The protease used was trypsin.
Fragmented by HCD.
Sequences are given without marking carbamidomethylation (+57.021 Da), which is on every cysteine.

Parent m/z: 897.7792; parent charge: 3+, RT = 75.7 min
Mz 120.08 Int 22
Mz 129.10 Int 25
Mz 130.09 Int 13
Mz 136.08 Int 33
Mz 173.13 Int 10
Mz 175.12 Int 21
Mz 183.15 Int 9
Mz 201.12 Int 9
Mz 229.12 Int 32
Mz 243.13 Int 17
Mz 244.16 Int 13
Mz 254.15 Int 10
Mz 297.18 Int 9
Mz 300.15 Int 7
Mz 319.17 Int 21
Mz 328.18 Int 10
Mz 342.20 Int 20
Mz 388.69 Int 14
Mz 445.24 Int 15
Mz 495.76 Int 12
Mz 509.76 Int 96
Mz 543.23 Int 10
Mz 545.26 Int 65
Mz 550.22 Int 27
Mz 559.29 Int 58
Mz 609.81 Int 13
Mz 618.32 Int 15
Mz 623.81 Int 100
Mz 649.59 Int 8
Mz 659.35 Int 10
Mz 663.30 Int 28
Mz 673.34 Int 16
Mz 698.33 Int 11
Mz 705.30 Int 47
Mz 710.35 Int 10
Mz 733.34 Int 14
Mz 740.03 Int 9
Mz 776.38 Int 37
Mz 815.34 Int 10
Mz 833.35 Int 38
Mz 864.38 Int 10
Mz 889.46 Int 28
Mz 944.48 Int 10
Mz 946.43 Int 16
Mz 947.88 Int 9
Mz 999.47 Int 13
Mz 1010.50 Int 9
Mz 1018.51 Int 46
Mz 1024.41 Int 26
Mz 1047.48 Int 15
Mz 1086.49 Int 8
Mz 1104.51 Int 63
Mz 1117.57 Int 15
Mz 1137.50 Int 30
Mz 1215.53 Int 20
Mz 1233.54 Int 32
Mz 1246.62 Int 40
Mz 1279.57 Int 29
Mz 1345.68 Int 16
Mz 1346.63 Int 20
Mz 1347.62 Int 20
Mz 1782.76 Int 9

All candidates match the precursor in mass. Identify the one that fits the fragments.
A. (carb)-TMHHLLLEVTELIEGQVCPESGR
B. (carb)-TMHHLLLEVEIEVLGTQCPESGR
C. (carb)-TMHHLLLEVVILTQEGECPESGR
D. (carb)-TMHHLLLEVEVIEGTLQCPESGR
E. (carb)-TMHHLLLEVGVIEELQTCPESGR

D
The counts of b and y ions that match are 16 for A, 18 for B, 14 for C, 24 for D and 15 for E.

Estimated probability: 0.99
Annotation: y1 = 175.12 | int. EV-CO = 201.12 | int. EV = 229.12 | int. LE = 243.13 | int. IEG = 300.15 | y3 = 319.17 | int. VEV = 328.18 | int. LEV = 342.20 | b6^2+ = 388.69 | b7^2+ = 445.24 | b8^2+ = 509.76 | y5 = 545.26 | b4 = 550.22 | b9^2+ = 559.29 | b10^2+ = 623.81 | b5 = 663.30 | b11^2+ = 673.34 | y6 = 705.30 | b6 = 776.38 | y7-H2O = 815.34 | y7 = 833.35 | b7 = 889.46 | y8 = 946.43 | b8 = 1018.51 | y9 = 1047.48 | y10-H2O = 1086.49 | y10 = 1104.51 | b9 = 1117.57 | y11-H2O = 1215.53 | y11 = 1233.54 | b10 = 1246.62 | b11 = 1345.68 | y12 = 1346.63